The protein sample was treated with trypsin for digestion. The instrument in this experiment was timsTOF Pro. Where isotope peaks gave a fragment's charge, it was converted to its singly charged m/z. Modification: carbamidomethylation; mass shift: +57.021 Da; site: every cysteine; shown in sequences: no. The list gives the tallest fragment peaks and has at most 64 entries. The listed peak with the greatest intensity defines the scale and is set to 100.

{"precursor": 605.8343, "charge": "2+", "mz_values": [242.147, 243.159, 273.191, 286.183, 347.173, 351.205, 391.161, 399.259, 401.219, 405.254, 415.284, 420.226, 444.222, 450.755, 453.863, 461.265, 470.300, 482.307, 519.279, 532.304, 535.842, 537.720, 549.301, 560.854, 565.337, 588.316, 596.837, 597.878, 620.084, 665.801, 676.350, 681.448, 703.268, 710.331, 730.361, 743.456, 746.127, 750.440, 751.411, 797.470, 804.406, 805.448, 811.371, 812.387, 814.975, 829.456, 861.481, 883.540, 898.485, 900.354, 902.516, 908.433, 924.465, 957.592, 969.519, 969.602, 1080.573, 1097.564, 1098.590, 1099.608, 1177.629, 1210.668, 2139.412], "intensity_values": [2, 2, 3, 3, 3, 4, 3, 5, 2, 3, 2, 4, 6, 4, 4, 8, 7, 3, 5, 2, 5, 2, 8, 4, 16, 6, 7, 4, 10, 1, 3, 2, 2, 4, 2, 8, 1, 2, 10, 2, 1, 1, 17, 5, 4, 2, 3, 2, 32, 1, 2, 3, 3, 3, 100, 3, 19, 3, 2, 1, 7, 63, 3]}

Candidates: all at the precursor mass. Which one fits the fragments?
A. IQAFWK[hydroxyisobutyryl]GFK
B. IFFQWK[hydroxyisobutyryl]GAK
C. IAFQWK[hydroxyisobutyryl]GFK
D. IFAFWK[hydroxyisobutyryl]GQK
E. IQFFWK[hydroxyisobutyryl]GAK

Choice A (IQAFWK[hydroxyisobutyryl]GFK).

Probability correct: 90%
Peaks accounted for: 242.15 is b2, 347.17 is int QAF, 351.21 is y3, 401.22 is int WK[hydroxyisobutyryl], 549.30 is y8^2, 565.34 is y4, 596.84 is precursor-18^2, 751.41 is y5, 898.49 is y6, 969.52 is y7, 1097.56 is y8, 1210.67 is precursor